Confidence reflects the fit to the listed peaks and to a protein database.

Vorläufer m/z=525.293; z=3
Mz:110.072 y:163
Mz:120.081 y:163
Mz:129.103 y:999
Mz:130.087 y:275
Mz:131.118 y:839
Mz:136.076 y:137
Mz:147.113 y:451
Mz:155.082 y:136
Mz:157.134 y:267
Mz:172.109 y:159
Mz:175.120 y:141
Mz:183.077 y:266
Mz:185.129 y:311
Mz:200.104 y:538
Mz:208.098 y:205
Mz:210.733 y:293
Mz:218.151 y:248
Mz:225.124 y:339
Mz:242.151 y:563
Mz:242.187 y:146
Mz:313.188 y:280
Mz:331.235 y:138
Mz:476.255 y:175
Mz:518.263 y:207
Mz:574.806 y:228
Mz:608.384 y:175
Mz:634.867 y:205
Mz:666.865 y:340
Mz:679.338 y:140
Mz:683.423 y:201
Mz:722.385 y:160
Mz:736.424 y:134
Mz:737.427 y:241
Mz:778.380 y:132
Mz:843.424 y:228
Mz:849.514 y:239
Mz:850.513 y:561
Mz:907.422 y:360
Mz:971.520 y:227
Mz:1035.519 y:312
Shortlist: {"LQALIKENM[+15.9949]GELAK": "99%"}
Monoisotopic mass: 1572.8545 Da
Cleavages seen: 9 of 13
Matched peaks:
y1-H2O	129.103
y1-NH3	130.087
y1	147.113
y2	218.151
b2-NH3	225.124
b2	242.151
b3	313.188
y3	331.235
y9²⁺	518.263
y10²⁺	574.806
y12-CH4SO²⁺	634.867
y12²⁺	666.865
y13-NH3²⁺	722.385
y7	778.380
y8-CH4SO	843.424
y8	907.422
y9-CH4SO	971.520
y9	1035.519

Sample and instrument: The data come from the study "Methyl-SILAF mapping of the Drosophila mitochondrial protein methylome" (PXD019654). organism=Drosophila melanogaster. Digestion protease: trypsin. Precursors were fragmented using HCD.